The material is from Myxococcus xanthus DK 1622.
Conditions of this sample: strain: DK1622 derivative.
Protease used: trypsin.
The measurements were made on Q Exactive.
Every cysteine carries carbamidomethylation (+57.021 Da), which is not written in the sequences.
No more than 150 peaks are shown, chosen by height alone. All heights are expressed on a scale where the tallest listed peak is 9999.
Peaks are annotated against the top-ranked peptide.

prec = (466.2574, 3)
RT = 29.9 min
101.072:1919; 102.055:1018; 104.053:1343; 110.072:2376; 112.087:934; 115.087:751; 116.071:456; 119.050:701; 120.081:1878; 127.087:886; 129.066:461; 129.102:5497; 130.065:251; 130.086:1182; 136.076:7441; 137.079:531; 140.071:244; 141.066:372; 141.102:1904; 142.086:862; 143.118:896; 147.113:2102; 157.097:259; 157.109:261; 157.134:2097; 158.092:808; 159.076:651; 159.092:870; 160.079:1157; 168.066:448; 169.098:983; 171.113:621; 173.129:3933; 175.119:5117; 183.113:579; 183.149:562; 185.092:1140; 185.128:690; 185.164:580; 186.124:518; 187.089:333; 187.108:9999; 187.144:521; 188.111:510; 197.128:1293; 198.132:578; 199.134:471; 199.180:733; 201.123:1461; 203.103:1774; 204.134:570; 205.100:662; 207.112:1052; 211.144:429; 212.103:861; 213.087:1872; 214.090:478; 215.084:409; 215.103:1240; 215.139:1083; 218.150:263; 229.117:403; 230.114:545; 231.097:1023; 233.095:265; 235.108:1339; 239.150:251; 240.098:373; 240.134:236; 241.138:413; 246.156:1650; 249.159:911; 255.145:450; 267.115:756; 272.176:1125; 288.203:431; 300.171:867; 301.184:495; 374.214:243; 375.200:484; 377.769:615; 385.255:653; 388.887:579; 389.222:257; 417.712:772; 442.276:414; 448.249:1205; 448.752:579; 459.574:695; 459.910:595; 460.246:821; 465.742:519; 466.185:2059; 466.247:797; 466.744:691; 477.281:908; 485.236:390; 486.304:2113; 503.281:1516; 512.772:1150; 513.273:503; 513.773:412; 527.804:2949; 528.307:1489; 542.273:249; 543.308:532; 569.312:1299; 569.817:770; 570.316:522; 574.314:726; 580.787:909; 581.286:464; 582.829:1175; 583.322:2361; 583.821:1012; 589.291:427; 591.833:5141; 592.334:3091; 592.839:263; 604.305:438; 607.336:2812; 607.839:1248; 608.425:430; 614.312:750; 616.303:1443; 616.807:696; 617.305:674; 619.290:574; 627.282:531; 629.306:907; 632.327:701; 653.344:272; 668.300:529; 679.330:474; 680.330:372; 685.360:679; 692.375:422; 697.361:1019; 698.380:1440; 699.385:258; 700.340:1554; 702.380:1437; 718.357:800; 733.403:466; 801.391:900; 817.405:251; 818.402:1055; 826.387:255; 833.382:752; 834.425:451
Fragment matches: 187.11 a2, 591.83 y10 2+, 175.12 y1, 592.33 y10 2+ 13C, 527.80 y9 2+, 583.32 y5-H2O, 486.30 y4, 101.07 imm Q, 528.31 y9 2+ 13C, 698.38 y6, 215.10 b2, 582.83 y10-H2O 2+, 112.09 imm R-NH3, 477.28 y8 2+, 158.09 y1-NH3, 385.26 y3, 188.11 a2 13C, 288.20 y2, 592.84 y10 2+ 13C2, 157.11 y1-H2O, 699.39 y6 13C
Suggested sequence: DVQTVRPDTPLR
Reliability: near certain, 99%
Modified residues: none
Calculated mass: 1395.7470 Da
Error: +2.4 ppm
Explained intensity: 27%
Backbone bonds with an ion: 8 of 11
Protein: CBS domain protein (MXAN_4236, Q1D4L2)
Position in protein: 78-89
Protein's organism: Myxococcus xanthus
Stretches of unproven order: D1-V2, V5-R6, P7-D8